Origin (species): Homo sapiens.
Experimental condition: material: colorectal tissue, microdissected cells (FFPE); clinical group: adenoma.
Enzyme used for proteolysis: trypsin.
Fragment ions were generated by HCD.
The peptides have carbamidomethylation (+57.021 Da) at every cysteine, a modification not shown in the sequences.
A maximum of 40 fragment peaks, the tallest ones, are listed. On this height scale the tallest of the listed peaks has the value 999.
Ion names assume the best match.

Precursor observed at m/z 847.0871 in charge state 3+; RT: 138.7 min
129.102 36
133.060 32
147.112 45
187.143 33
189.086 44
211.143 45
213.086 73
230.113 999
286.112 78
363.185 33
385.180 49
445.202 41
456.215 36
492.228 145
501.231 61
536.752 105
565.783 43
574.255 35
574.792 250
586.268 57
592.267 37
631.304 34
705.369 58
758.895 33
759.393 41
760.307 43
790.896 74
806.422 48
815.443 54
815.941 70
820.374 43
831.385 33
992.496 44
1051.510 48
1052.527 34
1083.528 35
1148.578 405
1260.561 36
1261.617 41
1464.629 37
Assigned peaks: 147.112 is y1 +K, 363.185 is y3 +SE, 705.369 is y7, 806.422 is y8 +T, 1051.510 is y11 +GST, 1148.578 is y12 +P, 574.792 is y12++, 189.086 is b2 +TS, 129.102 is y1-H2O, 565.783 is y12-H2O++, 758.895 is y16-H2O++, 759.393 is y16-NH3++, 1260.561 is b13-H2O, 230.113 is int. TAG
Proposed sequence: TSPITSASMETTALPGSTTTAGLSEK [90%]
Formula: C105H179N27O43S; Calculated monoisotopic mass: 2538.2371 Da; Precursor mass error: +0.9 ppm; Intensity explained: 61%; Bonds covered: 7 of 25; Protein's organism: Homo sapiens; Measured neutral mass: 2538.239 Da